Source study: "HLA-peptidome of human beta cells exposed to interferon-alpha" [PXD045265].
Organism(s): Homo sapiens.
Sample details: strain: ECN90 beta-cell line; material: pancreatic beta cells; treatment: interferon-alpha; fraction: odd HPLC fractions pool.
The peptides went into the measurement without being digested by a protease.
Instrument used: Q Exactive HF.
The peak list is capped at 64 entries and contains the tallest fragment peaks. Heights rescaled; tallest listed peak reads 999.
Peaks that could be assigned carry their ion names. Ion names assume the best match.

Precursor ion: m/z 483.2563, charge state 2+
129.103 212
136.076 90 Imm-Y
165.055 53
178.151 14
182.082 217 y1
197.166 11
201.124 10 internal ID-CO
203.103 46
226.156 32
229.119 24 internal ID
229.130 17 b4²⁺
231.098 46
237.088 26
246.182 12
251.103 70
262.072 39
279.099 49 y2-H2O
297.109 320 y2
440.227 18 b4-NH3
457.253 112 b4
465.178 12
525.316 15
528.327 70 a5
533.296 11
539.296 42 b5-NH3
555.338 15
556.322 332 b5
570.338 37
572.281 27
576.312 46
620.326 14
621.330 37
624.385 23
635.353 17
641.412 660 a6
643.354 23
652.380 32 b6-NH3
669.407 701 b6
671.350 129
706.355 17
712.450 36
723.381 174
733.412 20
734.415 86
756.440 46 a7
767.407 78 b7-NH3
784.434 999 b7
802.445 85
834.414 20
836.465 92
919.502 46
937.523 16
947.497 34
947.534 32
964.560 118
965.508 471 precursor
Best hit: KRGDVIDY (0.98)
PTMs: none; Mass error: +0.3 ppm; Explained intensity: 71%; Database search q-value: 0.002; From protein: Kinase D-interacting substrate of 220 kDa (KIDINS220, Q9ULH0); Position in protein: 1453-1460; Neutral mass: 964.498 Da; Order not fixed by the main ion series: K1-D4